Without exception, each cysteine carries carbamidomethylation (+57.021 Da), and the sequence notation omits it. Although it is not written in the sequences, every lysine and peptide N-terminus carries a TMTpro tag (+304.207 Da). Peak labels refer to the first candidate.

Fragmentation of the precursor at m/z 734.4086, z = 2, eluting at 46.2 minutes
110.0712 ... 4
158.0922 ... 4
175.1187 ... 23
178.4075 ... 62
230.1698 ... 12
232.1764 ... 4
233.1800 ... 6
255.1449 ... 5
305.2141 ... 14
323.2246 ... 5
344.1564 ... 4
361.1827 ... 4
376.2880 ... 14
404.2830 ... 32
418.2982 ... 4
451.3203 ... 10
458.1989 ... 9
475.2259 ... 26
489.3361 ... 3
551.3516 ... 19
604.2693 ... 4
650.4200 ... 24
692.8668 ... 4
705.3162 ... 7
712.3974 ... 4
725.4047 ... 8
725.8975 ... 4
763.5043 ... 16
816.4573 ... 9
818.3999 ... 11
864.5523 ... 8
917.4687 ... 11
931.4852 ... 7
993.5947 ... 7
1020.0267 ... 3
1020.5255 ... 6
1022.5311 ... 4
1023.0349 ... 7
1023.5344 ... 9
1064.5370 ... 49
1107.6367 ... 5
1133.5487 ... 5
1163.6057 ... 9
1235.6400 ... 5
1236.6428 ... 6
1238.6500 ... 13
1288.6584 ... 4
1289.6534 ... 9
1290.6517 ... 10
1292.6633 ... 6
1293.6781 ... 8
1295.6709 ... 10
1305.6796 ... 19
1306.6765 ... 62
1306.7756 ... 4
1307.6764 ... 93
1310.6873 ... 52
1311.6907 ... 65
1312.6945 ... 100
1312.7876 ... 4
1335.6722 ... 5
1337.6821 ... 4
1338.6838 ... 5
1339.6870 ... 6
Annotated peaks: 158.0922: y1-NH3, 175.1187: y1, 305.2141: tag ion, 344.1564: y3-NH3, 361.1827: y3, 376.2880: a1, 404.2830: b1, 458.1989: y4-NH3, 475.2259: y4, 551.3516: b2, 604.2693: y5, 650.4200: b3, 705.3162: y6, 725.4047: precursor-H2O^2, 725.8975: precursor-NH3^2, 763.5043: b4, 818.3999: y7, 864.5523: b5, 917.4687: y8, 993.5947: b6, 1064.5370: y9, 1107.6367: b7
Sequences that fit:
1. VFVLTENGER 99%
PTMs: only the fixed ones; Molecular formula: C59[13C]7H107N15[15N]2O20; Calculated mass: 1466.8054 Da; Explained intensity: 31%; Bonds covered: 8 of 9; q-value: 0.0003; From protein: Calmin (CLMN, Q96JQ2); Position in protein: 325-334; Precursor neutral mass: 1466.803 Da; Residues the ladder does not order: G8-E9

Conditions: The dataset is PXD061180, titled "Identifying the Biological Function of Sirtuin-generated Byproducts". Species of origin: Homo sapiens. Conditions of this sample: strain: HCT116; material: cell lysate; extract: soluble fraction after 48-58 °C heat gradient; multiplexed treatments: water control, O-acetyl-ADP-ribose, ADP-ribose, nicotinamide, NAD, AMP (1 mM each). The proteins underwent trypsin digestion. The instrument in this experiment was Orbitrap Fusion Lumos; ions were fragmented by HCD.